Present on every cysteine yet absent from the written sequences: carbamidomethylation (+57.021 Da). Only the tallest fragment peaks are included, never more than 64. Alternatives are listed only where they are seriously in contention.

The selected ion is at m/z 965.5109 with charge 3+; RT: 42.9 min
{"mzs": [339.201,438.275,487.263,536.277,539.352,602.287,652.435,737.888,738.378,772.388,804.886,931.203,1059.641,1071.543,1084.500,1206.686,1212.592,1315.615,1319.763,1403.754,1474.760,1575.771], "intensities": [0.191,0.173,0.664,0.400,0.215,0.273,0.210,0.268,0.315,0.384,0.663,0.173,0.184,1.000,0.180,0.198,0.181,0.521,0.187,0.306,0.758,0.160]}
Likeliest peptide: LALALGLAGDPDVLFLDEPTTGLDPQSR (confidence 90%)
Modifications: none
Formula: C129H208N32O43
Bonds covered: 9 of 27
Protein match: ABC transporter, ATP-binding protein (MXAN_1597, Q1DBX4)
Location: 143-170
Measured neutral mass: 2893.511 Da
Stretches of unproven order: L1-G6, A8-V13, F15-L16, D17-E18, P19-T21, G22-L23, P25-R28
Assignments: 487.263 [y4], 602.287 [y5], 772.388 [y7], 1071.543 [y10], 536.277 [y10++], 1315.615 [y12], 1575.771 [y14], 539.352 [b6], 652.435 [b7], 1206.686 [b13], 1319.763 [b14]

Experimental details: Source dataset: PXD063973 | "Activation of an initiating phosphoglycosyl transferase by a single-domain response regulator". Sample: Myxococcus xanthus DK 1622. Proteolytic enzyme: trypsin. Spectra from Orbitrap Exploris 480, fragmentation method HCD.